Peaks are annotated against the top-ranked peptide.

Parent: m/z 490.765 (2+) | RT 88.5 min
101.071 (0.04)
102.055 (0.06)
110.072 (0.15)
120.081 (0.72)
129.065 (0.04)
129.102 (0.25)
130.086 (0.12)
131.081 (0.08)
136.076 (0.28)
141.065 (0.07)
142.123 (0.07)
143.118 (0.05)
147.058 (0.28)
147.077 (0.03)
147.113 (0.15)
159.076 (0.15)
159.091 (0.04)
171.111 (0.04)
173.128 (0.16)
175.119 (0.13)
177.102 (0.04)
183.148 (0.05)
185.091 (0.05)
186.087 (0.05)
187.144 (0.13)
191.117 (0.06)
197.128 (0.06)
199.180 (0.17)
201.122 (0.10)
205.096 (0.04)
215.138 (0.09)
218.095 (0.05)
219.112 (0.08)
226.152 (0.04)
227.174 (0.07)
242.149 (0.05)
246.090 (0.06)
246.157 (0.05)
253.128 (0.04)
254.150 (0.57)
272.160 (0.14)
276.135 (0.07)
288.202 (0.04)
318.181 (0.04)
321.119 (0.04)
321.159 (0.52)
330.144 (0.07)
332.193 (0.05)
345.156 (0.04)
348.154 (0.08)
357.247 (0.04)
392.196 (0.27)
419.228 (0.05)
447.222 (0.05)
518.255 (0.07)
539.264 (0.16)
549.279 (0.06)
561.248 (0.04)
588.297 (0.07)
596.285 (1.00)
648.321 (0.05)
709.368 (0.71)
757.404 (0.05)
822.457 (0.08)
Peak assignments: 147.113 is y1, 321.159 is y2, 392.196 is y3, 539.264 is y4, 596.285 is y5, 709.368 is y6, 822.457 is y7, 159.076 is b2, 272.160 is b3, 129.102 is y1-H2O, 130.086 is y1-NH3, 141.065 is b2-H2O, 254.150 is b3-H2O, 131.081 is a2, 143.118 is LG-CO internal, 171.111 is LG internal, 173.128 is SI-CO internal, 177.102 is GF-CO internal, 191.117 is FA-CO internal, 199.180 is IL-CO internal, 201.122 is SI internal, 205.096 is GF internal, 218.095 is AC(pam)-CO internal, 219.112 is FA internal, 227.174 is IL internal, 246.090 is AC(pam) internal, 276.135 is GFA internal, 318.181 is LGF internal, 120.081 is immonium F
Shortlist:
* ASILGFAC(pam)K (prob. 90%)
Modifications: propionamide on C8; Molecular formula: C44H73N11O12S; Backbone bonds with an ion: 7 of 8; From protein: Glutamyl aminopeptidase (Enpep, P16406); Order not shown by the fragments: A1-S2

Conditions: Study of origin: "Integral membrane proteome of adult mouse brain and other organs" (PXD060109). The sample was sourced from Mus musculus. Conditions of this sample: genotype: wild type; material: intestine; extract: integral membrane fraction (carbonate-extracted); time: adult. Digested with trypsin.